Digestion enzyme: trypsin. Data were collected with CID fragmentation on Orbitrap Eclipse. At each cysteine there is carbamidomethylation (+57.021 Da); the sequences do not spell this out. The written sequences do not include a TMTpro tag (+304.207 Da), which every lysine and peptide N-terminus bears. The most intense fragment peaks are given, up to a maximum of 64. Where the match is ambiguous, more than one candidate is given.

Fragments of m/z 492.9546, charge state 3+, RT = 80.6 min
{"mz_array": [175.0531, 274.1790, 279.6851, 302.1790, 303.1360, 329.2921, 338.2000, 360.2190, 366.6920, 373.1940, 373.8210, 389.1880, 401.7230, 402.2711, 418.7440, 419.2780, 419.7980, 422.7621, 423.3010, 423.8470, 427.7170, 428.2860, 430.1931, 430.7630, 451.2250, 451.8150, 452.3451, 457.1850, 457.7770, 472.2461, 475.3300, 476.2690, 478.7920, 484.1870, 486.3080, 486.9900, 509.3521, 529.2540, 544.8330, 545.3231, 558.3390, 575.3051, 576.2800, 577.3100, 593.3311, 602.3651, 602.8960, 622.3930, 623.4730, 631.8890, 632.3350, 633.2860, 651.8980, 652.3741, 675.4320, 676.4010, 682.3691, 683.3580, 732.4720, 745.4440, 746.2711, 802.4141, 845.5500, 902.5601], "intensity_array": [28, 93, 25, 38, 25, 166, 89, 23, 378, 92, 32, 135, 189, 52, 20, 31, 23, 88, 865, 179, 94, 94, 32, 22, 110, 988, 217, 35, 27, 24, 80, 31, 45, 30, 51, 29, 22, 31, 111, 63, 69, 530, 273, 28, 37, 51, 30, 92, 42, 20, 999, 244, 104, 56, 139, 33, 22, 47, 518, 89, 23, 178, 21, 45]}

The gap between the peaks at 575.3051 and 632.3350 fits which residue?
The two peaks differ by 57.0299; this matches glycine (G), residue mass 57.0215.

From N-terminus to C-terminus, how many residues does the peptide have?
The peptide has 11 residues.

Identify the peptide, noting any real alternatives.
{"AVTVGLGWDVR": "almost certain"}

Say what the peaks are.
y2 274.1790 | y4 575.3051 | y5 632.3350 | y6++ 373.1940 | y7 802.4141 | y7++ 401.7230 | b2 475.3300 | b4 675.4320 | b5 732.4720 | b6 845.5500 | b7 902.5601 | b3-H2O 558.3390

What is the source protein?
TerD family protein (J4032_34510, A0ABY3WTD3), residues 22 to 32; the same sequence is also encoded elsewhere (other genes: 2).